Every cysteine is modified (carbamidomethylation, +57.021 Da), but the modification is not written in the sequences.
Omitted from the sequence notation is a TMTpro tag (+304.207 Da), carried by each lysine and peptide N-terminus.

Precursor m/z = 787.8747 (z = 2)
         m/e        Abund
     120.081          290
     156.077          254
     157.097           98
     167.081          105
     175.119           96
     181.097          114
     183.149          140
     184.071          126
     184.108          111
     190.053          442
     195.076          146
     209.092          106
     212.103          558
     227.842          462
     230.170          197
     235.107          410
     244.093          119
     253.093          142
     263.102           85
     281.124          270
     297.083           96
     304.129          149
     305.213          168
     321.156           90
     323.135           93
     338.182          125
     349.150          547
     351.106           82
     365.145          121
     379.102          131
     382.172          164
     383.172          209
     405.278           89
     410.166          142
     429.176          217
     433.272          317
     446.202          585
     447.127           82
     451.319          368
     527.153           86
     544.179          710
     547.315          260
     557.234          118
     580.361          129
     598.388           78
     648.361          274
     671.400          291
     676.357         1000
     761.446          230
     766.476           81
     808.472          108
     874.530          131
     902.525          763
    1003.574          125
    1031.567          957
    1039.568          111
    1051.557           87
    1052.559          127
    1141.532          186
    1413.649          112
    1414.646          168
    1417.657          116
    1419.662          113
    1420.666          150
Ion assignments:
y3 447.127
y4 544.179
b1 433.272
b2 547.315
b3 676.357
b5 902.525
b6 1031.567
y2-H3PO4 235.107
y3-H3PO4 349.150
y4-H3PO4 446.202
y4-NH3 527.153
a1 405.278
a3 648.361
a5 874.530
a6 1003.574
PN-CO internal 184.108
PN internal 212.103
NE internal 244.093
PNS[Phospho] internal 379.102
imm. F 120.081
cleaved tag 305.213
Shortlist:
* QNELLEPNS[Phospho]F [confident, 99%]
Modified residues: phosphorylation on S9 | Molecular formula: C60[13C]7H105N14[15N]2O25P | Calculated mass: 1573.7350 Da | Precursor mass error: -0.1 ppm | Bond coverage: 6 of 9 | Stretches of unproven order: N8-F10

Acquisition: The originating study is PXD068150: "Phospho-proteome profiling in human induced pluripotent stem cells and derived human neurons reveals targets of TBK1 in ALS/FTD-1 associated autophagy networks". This sample is of Homo sapiens origin. The sample: method: TMTpro 18-plex, Orbitrap HCD MS2. Digestion protease: trypsin. Fragmentation mode: HCD.